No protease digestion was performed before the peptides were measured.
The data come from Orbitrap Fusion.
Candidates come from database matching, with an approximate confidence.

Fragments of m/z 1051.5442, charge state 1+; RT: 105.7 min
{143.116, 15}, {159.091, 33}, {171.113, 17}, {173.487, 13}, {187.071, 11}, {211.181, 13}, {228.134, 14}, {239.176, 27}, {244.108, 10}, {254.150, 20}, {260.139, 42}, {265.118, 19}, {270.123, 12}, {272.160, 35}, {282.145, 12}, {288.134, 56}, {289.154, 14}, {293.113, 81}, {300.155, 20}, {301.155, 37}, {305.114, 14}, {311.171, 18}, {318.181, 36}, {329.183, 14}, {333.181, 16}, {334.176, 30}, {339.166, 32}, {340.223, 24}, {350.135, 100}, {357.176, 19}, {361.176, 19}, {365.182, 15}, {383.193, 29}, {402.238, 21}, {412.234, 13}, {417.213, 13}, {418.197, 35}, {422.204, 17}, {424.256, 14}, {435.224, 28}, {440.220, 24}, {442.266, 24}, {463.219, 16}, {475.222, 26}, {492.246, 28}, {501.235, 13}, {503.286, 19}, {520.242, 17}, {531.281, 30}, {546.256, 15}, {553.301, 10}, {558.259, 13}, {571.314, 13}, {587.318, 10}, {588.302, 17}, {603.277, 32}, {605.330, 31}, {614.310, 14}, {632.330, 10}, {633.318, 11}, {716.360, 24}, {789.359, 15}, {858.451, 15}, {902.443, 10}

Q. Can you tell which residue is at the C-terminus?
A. Leucine or isoleucine, symbol L/I.

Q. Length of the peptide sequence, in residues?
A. A total of 9 residues.

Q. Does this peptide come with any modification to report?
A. No.

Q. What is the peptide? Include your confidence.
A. GLYEGLTWL
Assignment confidence: confident

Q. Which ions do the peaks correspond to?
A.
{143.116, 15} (a2), {159.091, 33} (Imm-W), {171.113, 17} (b2), {173.487, 13} (unassigned), {187.071, 11} (unassigned), {211.181, 13} (unassigned), {228.134, 14} (unassigned), {239.176, 27} (unassigned), {244.108, 10} (unassigned), {254.150, 20} (unassigned), {260.139, 42} (unassigned), {265.118, 19} (unassigned), {270.123, 12} (unassigned), {272.160, 35} (unassigned), {282.145, 12} (unassigned), {288.134, 56} (unassigned), {289.154, 14} (unassigned), {293.113, 81} (unassigned), {300.155, 20} (unassigned), {301.155, 37} (unassigned), {305.114, 14} (unassigned), {311.171, 18} (unassigned), {318.181, 36} (y2), {329.183, 14} (unassigned), {333.181, 16} (unassigned), {334.176, 30} (b3), {339.166, 32} (unassigned), {340.223, 24} (unassigned), {350.135, 100} (unassigned), {357.176, 19} (unassigned), {361.176, 19} (unassigned), {365.182, 15} (unassigned), {383.193, 29} (unassigned), {402.238, 21} (unassigned), {412.234, 13} (unassigned), {417.213, 13} (unassigned), {418.197, 35} (unassigned), {422.204, 17} (unassigned), {424.256, 14} (unassigned), {435.224, 28} (a4), {440.220, 24} (unassigned), {442.266, 24} (unassigned), {463.219, 16} (b4), {475.222, 26} (unassigned), {492.246, 28} (a5), {501.235, 13} (unassigned), {503.286, 19} (unassigned), {520.242, 17} (b5), {531.281, 30} (unassigned), {546.256, 15} (unassigned), {553.301, 10} (unassigned), {558.259, 13} (unassigned), {571.314, 13} (unassigned), {587.318, 10} (unassigned), {588.302, 17} (unassigned), {603.277, 32} (unassigned), {605.330, 31} (a6), {614.310, 14} (unassigned), {632.330, 10} (unassigned), {633.318, 11} (b6), {716.360, 24} (b7-H2O), {789.359, 15} (unassigned), {858.451, 15} (unassigned), {902.443, 10} (b8-H2O)